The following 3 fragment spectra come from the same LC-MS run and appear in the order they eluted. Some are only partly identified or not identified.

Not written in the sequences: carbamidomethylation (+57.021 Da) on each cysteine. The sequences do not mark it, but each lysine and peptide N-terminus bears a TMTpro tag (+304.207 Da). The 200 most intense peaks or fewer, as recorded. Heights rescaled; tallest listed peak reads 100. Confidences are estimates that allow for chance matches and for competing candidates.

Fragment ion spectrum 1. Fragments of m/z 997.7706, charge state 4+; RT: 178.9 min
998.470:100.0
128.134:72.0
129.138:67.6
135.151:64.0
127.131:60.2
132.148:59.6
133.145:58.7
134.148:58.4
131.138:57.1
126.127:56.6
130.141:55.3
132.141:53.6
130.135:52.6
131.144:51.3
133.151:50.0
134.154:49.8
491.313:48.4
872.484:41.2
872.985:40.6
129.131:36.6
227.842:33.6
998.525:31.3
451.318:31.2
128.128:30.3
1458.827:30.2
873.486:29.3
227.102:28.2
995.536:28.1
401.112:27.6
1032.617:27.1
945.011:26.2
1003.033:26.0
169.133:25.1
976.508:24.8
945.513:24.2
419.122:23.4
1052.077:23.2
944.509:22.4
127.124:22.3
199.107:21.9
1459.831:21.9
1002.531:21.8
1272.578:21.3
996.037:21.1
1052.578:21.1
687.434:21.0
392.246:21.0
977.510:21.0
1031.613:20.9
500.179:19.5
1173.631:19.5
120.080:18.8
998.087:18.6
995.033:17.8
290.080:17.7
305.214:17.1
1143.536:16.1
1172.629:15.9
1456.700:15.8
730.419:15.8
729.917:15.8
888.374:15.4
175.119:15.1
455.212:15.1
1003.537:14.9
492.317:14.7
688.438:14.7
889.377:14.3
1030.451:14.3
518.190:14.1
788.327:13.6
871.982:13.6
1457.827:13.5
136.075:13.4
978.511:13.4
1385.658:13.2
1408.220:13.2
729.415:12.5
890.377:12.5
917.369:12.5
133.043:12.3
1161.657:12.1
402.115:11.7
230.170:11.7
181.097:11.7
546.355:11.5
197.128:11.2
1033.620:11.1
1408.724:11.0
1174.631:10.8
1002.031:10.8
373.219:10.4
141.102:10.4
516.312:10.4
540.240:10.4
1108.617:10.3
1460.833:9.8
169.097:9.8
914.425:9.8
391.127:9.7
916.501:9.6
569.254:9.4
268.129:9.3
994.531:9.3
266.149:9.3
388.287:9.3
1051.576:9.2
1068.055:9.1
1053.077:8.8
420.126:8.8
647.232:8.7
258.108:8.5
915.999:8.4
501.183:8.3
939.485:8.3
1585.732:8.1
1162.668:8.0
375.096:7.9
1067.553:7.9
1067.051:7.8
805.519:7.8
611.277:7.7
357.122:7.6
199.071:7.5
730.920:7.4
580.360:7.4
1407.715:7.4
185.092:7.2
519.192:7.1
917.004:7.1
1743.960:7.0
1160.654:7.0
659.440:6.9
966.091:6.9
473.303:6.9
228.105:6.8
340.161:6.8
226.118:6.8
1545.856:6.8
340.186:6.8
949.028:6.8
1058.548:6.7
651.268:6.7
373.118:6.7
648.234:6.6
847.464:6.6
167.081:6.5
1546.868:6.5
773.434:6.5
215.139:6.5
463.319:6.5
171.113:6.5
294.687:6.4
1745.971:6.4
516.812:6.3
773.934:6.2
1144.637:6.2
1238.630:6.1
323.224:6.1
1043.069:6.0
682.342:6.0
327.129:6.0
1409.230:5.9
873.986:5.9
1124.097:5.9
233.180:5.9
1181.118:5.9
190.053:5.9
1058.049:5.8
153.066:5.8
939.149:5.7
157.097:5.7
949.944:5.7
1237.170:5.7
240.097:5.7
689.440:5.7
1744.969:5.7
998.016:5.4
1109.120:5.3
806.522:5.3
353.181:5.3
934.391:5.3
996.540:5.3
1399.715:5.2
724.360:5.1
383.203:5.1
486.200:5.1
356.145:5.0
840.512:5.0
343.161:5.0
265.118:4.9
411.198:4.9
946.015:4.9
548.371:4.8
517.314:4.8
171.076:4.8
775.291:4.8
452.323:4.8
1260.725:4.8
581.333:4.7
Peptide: SVPVCEPVPEIDNIEPSSNKDDDFLEK selected as M+3 - uncertain, 55% / SVPVCEPVPEIDNIEPSSN(deam)KDDDFLEK selected as M+2 - outside chance, 20% / SVPVCEPVPEIDN(deam)IEPSSNKDDDFLEK selected as M+2 - outside chance, 15%
Deamidation and a 13C precursor both add about 1 Da.
Precursor neutral mass: 3987.053 Da (M+3 peak)
Assigned peaks under the best match: 120.080 imm F, 126.127 reporter, 127.124 reporter, 127.131 reporter, 128.128 reporter, 128.134 reporter, 129.131 reporter, 129.138 reporter, 130.135 reporter, 130.141 reporter, 131.138 reporter, 131.144 reporter, 132.141 reporter, 132.148 reporter, 133.043 imm C(cam), 133.145 reporter, 133.151 reporter, 134.148 reporter, 134.154 reporter, 135.151 reporter, 305.214 intact tag, 392.246 b1, 451.318 y1, 452.323 y1 13C, 463.319 a2, 473.303 b2-H2O, 491.313 b2, 492.317 b2 13C, 580.360 y2, 659.440 a4, 687.434 b4, 688.438 b4 13C, 689.440 b4 13C2, 840.512 y4, 847.464 b5, 976.508 b6, 977.510 b6 13C, 978.511 b6 13C2, 1002.031 y12²⁺, 1002.531 y12²⁺ 13C, 1003.033 y12²⁺ 13C2, 1003.537 y12²⁺ 13C3, 1144.637 a8, 1172.629 b8, 1173.631 b8 13C, 1174.631 b8 13C2

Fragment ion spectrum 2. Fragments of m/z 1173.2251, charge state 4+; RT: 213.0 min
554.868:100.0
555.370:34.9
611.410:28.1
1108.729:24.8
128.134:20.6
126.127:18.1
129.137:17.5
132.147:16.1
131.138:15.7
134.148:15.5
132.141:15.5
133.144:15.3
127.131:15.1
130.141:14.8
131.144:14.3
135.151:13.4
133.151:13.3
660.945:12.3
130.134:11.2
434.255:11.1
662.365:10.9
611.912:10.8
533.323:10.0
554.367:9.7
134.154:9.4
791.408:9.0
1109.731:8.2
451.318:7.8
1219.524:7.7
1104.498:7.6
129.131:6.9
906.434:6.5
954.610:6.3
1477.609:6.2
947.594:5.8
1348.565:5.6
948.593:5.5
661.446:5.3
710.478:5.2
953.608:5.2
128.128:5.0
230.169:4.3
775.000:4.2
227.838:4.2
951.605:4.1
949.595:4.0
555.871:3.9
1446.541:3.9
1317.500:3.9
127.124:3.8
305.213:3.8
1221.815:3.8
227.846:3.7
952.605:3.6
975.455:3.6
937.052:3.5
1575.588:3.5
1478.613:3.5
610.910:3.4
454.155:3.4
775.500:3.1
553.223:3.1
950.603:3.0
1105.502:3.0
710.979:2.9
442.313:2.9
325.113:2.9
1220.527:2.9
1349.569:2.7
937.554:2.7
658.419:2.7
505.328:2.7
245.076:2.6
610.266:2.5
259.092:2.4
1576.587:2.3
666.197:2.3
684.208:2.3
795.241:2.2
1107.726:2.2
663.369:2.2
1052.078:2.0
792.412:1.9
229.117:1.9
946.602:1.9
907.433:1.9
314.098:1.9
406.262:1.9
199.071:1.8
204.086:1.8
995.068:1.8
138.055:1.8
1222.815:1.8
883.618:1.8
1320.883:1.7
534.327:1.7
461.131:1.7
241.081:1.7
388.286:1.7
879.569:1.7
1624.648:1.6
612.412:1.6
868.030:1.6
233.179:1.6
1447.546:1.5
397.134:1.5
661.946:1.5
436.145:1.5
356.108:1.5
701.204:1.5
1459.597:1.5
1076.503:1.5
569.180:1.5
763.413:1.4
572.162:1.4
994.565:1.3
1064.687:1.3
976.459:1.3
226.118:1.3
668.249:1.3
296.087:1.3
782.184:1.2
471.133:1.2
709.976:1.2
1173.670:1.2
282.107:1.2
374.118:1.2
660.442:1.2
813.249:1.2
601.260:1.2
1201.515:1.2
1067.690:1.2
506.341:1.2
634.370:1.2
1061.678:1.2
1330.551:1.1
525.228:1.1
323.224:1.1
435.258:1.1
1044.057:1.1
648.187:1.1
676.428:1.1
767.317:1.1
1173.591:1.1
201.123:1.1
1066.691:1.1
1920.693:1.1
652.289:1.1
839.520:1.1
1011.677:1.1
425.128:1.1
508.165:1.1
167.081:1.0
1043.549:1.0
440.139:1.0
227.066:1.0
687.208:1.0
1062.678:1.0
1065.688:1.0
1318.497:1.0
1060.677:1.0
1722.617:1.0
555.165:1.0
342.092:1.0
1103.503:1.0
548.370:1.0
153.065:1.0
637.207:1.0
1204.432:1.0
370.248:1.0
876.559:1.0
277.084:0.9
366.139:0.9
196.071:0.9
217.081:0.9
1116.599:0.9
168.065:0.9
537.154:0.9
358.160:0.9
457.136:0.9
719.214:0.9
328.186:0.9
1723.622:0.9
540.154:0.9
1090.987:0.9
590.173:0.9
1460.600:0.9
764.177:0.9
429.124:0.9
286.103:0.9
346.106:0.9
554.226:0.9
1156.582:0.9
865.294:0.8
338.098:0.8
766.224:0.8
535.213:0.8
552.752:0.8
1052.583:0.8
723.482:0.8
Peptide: EVEEDS(ph)EDEEM(ox)S(ph)EDEEDDS(ph)S(ph)GEEVVIPQKK - secure, 98%
Mods: phosphorylation on S6, oxidation on M11, phosphorylation on S12, phosphorylation on S19 and phosphorylation on S20 | Formula: C161[13C]21H292N36[15N]6O90P4S | Bond coverage: 19 of 29 | Precursor neutral mass: 4688.871 Da
Assigned peaks: 126.127 reporter, 127.124 reporter, 127.131 reporter, 128.128 reporter, 128.134 reporter, 129.131 reporter, 129.137 reporter, 130.134 reporter, 130.141 reporter, 131.138 reporter, 131.144 reporter, 132.141 reporter, 132.147 reporter, 133.144 reporter, 133.151 reporter, 134.148 reporter, 134.154 reporter, 135.151 reporter, 201.123 VE-CO internal, 217.081 ED-CO internal, 226.118 PQ internal, 227.066 ED-H2O internal, 229.117 VE internal, 241.081 EE-H2O internal, 245.076 ED internal, 259.092 EE internal, 277.084 EM(ox) internal, 305.213 intact tag, 328.186 EVV internal, 356.108 EED-H2O internal, 358.160 VEE internal, 370.248 y4³⁺, 374.118 EED internal, 406.262 a1, 434.255 b1, 435.258 b1 13C, 442.313 y2²⁺, 451.318 y1, 505.328 a2, 506.341 y3²⁺, 533.323 b2, 534.327 b2 13C, 554.868 y4²⁺, 555.370 y4²⁺ 13C, 555.871 y4²⁺ 13C2, 611.410 y5²⁺, 611.912 y5²⁺ 13C, 612.412 y5²⁺ 13C2, 634.370 a3, 658.419 PQK internal, 660.945 y6²⁺, 661.446 y6²⁺ 13C, 661.946 y6²⁺ 13C2, 662.365 b3, 663.369 b3 13C, 710.478 y7²⁺, 710.979 y7²⁺ 13C, 763.413 a4, 775.000 y8²⁺, 775.500 y8²⁺ 13C, 791.408 b4, 792.412 b4 13C, 839.520 y9²⁺, 868.030 y10²⁺, 883.618 y2, 906.434 b5, 907.433 b5 13C, 975.455 b6-H3PO4, 976.459 b6-H3PO4 13C, 1011.677 y3, 1043.549 y13-H3PO4²⁺, 1044.057 y13-H3PO4²⁺ 13C, 1104.498 b7-H3PO4, 1105.502 b7-H3PO4 13C, 1108.729 y4, 1109.731 y4 13C, 1219.524 b8-H3PO4, 1220.527 b8-H3PO4 13C, 1221.815 y5, 1222.815 y5 13C, 1317.500 b8, 1318.497 b8 13C, 1320.883 y6, 1348.565 b9-H3PO4, 1349.569 b9-H3PO4 13C, 1446.541 b9, 1447.546 b9 13C, 1477.609 b10-H3PO4, 1478.613 b10-H3PO4 13C, 1575.588 b10, 1576.587 b10 13C, 1624.648 b11-H3PO4, 1722.617 b11, 1723.622 b11 13C, 1920.693 b13-H3PO4

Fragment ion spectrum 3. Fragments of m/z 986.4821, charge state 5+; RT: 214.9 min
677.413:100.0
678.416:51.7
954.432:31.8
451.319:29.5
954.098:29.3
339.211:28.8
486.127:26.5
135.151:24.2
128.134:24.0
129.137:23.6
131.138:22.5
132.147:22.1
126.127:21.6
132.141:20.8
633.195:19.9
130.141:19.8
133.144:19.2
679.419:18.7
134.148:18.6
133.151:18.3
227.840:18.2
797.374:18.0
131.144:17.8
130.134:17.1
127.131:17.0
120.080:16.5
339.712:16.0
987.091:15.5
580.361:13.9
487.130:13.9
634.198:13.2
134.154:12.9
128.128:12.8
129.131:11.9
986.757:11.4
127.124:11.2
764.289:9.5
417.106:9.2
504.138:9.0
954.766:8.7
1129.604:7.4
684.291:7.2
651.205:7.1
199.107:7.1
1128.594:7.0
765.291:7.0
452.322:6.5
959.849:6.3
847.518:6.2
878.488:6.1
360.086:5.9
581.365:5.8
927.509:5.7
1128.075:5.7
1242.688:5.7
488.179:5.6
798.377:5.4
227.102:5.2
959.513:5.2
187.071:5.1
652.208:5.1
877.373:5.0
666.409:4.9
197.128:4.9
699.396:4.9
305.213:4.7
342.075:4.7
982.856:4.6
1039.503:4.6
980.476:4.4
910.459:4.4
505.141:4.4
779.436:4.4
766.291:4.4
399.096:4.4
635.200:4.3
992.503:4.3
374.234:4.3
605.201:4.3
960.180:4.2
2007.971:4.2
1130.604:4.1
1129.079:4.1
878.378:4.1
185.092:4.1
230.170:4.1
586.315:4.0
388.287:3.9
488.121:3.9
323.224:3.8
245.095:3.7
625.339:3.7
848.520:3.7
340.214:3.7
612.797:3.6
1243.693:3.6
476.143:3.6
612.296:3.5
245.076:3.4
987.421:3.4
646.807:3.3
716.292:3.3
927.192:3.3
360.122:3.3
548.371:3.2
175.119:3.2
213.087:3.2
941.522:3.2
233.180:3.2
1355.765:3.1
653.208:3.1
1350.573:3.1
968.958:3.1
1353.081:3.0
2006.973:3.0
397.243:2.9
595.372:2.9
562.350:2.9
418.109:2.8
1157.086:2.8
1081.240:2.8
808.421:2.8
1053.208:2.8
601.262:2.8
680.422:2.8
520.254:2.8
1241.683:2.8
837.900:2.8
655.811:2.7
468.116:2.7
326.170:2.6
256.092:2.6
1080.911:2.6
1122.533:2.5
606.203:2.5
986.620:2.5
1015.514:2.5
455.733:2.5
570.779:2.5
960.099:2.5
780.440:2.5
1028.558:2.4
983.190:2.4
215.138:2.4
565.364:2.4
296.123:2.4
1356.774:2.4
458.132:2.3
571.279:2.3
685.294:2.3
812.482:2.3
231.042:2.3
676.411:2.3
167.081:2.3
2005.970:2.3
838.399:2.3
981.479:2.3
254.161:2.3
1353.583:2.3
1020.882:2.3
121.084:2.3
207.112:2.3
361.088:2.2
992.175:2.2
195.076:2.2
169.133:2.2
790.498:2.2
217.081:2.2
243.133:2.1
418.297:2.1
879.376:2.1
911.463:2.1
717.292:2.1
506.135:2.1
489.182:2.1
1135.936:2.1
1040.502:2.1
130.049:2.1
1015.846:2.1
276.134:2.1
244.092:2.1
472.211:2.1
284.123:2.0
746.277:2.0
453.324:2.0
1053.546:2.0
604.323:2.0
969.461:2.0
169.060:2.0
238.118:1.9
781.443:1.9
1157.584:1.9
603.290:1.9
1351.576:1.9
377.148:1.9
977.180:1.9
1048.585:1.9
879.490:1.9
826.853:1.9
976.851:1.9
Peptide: S(ph)PDILETTSFQALS(ph)PANSQAESIKS(ph)KS(ph)PDAGSK - outside chance, 10% / S(ph)PDILETTSFQALS(ph)PANSQAES(ph)IKSKS(ph)PDAGSK - outside chance, 10% / S(ph)PDILETT(ph)SFQALSPANSQAESIKS(ph)KS(ph)PDAGSK - outside chance, 10% / S(ph)PDILETT(ph)SFQALSPANSQAES(ph)IKSKS(ph)PDAGSK - outside chance, 10%
The peaks do not settle the modification site.
Precursor neutral mass: 4927.374 Da
Assigned peaks under the best match: 120.080 imm F, 121.084 imm F 13C, 126.127 reporter, 127.124 reporter, 127.131 reporter, 128.128 reporter, 128.134 reporter, 129.131 reporter, 129.137 reporter, 130.134 reporter, 130.141 reporter, 131.138 reporter, 131.144 reporter, 132.141 reporter, 132.147 reporter, 133.144 reporter, 133.151 reporter, 134.148 reporter, 134.154 reporter, 135.151 reporter, 305.213 intact tag, 451.319 y1, 452.322 y1 13C, 453.324 y1 13C2, 472.211 b1, 586.315 b3-H3PO4, 595.372 y3, 666.409 y4, 684.291 b3, 685.294 b3 13C, 699.396 b4-H3PO4, 797.374 b4, 798.377 b4 13C, 812.482 b5-H3PO4, 878.488 y6, 879.490 y6 13C, 910.459 b5, 911.463 b5 13C, 941.522 b6-H3PO4, 992.175 y19³⁺, 992.503 y19³⁺ 13C, 1039.503 b6, 1040.502 b6 13C, 1122.533 b7-H2O

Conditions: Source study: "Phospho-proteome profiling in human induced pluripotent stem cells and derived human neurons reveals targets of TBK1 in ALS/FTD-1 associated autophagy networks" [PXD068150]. The biological source of the sample is Homo sapiens. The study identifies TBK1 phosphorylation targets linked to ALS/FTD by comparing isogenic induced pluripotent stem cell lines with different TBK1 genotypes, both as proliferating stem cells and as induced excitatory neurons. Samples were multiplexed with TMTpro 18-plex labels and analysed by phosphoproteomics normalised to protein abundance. Experimental condition: method: TMTpro 18-plex, Orbitrap HCD MS2. The digesting enzyme was trypsin. The spectra were recorded with HCD fragmentation.